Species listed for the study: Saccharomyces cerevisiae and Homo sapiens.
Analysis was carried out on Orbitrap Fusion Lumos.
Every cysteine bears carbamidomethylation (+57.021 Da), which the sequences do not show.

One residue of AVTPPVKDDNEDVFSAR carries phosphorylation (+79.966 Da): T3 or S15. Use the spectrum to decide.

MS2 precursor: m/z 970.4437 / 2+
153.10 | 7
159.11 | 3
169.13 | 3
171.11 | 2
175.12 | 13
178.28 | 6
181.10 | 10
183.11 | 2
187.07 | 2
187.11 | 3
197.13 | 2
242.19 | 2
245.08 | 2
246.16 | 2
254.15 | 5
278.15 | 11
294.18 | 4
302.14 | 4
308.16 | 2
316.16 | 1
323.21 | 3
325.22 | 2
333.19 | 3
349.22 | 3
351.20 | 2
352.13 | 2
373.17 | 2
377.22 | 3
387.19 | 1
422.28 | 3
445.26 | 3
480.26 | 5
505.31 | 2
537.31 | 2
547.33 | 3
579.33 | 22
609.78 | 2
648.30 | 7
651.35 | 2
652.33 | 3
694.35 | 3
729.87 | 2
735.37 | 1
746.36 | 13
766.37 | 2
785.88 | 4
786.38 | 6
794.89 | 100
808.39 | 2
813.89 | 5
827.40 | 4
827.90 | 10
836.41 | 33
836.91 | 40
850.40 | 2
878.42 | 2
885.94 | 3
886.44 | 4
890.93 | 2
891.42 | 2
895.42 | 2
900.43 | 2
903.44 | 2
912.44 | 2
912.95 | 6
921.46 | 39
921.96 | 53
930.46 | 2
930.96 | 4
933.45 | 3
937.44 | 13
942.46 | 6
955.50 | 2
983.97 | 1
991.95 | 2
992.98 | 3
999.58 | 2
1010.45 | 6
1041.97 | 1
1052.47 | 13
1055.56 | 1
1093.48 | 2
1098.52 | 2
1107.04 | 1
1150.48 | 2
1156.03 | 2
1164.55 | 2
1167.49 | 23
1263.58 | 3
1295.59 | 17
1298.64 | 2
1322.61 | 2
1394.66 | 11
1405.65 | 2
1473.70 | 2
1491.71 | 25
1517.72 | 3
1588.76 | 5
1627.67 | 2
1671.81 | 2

The location is T3: AVT[Phospho]PPVKDDNEDVFSAR. The signal assigned to y14++ at 794.89, y10 at 1167.49 and y13 at 1491.71 is compatible with T3 and not with S15.

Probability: 0.99
Peak labels: b2-H2O 153.10, internal PV-CO 169.13, b2 171.11, y1 175.12, internal PV 197.13, internal ED 245.08, y2 246.16, b3-H3PO4 254.15, internal PPV 294.18, y3-NH3 316.16, internal PVK 325.22, y3 333.19, b4-H3PO4 351.20, b3 352.13, internal PPVK 422.28, y4 480.26, internal PPVKD 537.31, b6-H3PO4 547.33, y5 579.33, y11++ 648.30, internal PPVKDD 652.33, y6 694.35, y13++ 746.36, y14-H2O++ 785.88, y14-H2O++ 13C 786.38, y14++ 794.89, y15-H3PO4++ 836.41, y15-H3PO4++ 13C 836.91, y16-H3PO4++ 885.94, y16-H3PO4++ 13C 886.44, prec-H3PO4++ 921.46, prec-H3PO4++ 13C 921.96, y8 937.44, y9 1052.47, y10-NH3 1150.48, y10 1167.49, b12-H3PO4 1263.58, y11 1295.59, y12 1394.66, y13-H2O 1473.70, y13 1491.71, y14 1588.76, y15-H3PO4 1671.81